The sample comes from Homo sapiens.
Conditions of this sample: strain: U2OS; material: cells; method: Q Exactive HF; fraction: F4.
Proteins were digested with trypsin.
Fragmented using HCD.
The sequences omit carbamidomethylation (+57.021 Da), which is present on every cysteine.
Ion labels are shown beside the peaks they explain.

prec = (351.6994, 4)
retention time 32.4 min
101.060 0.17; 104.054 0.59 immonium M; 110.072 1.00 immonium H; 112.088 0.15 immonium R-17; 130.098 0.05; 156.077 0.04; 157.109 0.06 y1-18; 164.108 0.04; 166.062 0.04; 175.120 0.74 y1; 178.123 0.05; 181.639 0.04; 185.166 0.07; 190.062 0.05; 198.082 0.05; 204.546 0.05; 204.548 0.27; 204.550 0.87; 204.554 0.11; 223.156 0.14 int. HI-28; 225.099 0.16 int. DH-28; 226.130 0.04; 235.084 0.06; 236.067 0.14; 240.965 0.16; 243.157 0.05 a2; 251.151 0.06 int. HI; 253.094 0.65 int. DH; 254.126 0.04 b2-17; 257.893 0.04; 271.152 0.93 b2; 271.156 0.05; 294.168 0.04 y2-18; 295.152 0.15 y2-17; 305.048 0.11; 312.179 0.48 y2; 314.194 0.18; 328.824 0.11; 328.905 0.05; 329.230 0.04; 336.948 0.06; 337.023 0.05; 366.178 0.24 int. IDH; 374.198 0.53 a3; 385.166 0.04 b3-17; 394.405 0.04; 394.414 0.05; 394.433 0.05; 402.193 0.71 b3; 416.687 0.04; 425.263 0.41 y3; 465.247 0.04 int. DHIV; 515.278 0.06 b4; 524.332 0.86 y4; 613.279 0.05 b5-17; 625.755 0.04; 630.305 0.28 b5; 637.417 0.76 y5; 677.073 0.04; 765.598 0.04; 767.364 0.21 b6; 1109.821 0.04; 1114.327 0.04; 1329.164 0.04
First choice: RNMIDHIVLHR
Match confidence: 99%
Share of listed intensity explained: 73%
From protein: Zinc finger protein 462 (ZNF462, Q96JM2)